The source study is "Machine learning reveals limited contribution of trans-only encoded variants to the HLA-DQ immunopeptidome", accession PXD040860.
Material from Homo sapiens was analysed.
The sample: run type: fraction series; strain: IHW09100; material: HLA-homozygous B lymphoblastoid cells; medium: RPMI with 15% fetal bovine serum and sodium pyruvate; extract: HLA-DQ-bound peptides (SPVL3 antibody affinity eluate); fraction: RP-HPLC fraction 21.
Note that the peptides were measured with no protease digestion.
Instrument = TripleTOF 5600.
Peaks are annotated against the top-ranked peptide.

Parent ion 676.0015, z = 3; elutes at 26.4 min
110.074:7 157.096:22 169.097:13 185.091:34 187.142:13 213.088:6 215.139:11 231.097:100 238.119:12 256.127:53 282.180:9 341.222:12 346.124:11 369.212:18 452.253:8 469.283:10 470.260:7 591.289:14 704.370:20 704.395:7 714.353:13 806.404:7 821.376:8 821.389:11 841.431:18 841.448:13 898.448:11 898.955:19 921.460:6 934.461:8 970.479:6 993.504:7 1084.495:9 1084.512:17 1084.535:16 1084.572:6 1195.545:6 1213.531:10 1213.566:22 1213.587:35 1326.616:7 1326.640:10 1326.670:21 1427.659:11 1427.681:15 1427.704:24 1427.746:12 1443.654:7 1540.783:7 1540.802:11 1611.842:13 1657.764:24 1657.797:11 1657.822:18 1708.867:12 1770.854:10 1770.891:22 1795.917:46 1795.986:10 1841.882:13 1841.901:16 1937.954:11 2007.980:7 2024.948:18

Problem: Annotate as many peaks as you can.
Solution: 231.097 [y2 +PD] | 346.124 [y3 +D] | 821.376 [y7] | 934.461 [y8 +I] | 1443.654 [y12] | 1657.797 [y14 +TI] | 1770.854 [y15 +L] | 1841.901 [y16 +A] | 921.460 [y16 2+] | 185.091 [b2 +SP] | 256.127 [b3 +A] | 369.212 [b4 +L] | 470.260 [b5 +T] | 1795.917 [b16] | 898.448 [b16 2+] | 213.088 [y2-H2O] | 238.119 [b3-H2O] | 452.253 [b5-H2O] | 157.096 [a2] | 341.222 [a4] | 169.097 [internal PA] | 187.142 [internal LT-CO] | 215.139 [internal LT] | 282.180 [internal PAL] | 110.074 [imm H] | 898.955 [b16 2+ M+1]

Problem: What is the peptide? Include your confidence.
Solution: SPALTIENEHIRATFDPD
How sure: 99%
Other candidates: none

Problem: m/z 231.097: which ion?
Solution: For m/z 231.097, the assignment is y2: the last 2 residues (PD), charge 1+.

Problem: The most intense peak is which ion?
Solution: Ion y2 is the peak at m/z 231.097: the last 2 residues (PD), charge 1+.

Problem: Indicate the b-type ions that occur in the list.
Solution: b2, b3, b4, b5 and b16.